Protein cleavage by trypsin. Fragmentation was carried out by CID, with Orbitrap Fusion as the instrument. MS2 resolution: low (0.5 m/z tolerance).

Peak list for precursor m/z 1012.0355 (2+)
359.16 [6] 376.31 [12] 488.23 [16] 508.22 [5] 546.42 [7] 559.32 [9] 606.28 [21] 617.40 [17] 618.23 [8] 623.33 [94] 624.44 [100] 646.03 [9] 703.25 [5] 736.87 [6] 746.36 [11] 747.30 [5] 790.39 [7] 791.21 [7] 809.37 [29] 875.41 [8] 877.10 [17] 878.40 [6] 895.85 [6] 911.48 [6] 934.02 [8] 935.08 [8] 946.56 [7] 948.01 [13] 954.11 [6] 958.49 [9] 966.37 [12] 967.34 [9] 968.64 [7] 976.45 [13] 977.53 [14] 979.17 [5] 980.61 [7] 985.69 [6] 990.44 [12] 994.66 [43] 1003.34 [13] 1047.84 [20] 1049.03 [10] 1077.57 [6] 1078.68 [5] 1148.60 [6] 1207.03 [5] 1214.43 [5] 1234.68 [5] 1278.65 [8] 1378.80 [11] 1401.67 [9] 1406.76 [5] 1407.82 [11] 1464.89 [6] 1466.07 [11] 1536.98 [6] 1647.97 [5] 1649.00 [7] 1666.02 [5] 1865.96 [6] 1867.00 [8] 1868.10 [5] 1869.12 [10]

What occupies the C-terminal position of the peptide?
Lysine (K)

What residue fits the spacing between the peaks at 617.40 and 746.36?
Subtraction gives 128.96, which matches the residue mass of glutamate (E) (129.04).

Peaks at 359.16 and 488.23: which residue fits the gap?
The separation is 129.07, consistent with glutamate (E) at residue mass 129.04.

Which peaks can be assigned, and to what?
y1 +K(+229.16) at 376.31, y2 +K(+42.01) at 546.42, y3 +A at 617.40, y4 +E at 746.36, y5 +E at 875.41, y6 +A at 946.56, y12 at 1464.89, b1 +(+229.16)-E at 359.16, b2 +E at 488.23, b3 +A at 559.32, b5 +SG at 703.25, b6 +S at 790.39, b8 +SV at 976.45, b9 +T at 1077.57, b10 +A at 1148.60, b12 +EE at 1406.76, b8-H2O at 958.49, precursor-H2O(2+) at 1003.34, y3+i at 618.23, y4+i at 747.30

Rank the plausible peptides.
(+229.16)-EEASGSSVTAEEAK(+42.01)K(+229.16) [secure, 99%]

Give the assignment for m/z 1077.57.
m/z 1077.57 is due to b9, that is, the first 9 residues (EEASGSSVT), charge 1+.

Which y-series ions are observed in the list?
y1, y2, y3, y4, y5, y6 and y12.